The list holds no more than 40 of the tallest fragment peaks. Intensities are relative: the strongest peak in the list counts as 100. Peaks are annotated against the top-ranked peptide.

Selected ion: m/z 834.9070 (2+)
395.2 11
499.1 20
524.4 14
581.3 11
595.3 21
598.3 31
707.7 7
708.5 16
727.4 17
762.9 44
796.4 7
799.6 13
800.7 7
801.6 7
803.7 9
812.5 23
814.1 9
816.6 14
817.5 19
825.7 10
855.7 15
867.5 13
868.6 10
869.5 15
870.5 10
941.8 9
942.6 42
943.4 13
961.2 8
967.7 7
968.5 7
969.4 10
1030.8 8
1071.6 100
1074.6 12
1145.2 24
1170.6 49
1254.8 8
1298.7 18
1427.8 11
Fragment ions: y9 = 1071.6, y10 = 1170.6, y13 2+ = 762.9, y8 = 942.6, b5 = 598.3, y5 = 595.3, b4 = 499.1, y11 = 1298.7, b6 = 727.4, y6 = 708.5, y7 = 855.7, y4 = 524.4, b9 = 1074.6, y3 = 395.2, b5-NH3 = 581.3, y12 = 1427.8, prec-H2O 2+ = 825.7, b7-H2O = 796.4
Ranked matches:
1) [Carbamidomethyl]-SPEQVESFLAETFK - 85%
PTMs: carbamidomethylation on the N-terminus | Backbone bonds with an ion: 11 of 13 | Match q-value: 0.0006 | Order not fixed by the main ion series: T12-K14

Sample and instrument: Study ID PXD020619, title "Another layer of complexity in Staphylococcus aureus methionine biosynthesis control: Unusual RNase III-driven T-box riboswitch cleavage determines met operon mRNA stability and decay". The sample is from Staphylococcus aureus subsp. aureus str. Newman. Sample conditions: strain: Newman; material: cells; medium: chemically defined medium without methionine; treatment: methionine addition after methionine deprivation; dose: 10 mM methionine; time: 240 min after methionine addition; method: Orbitrap Elite, label-free. The proteins had been digested by trypsin. Ions fragmented via CID. Fragments were measured at unit resolution, so match them within 0.5 m/z.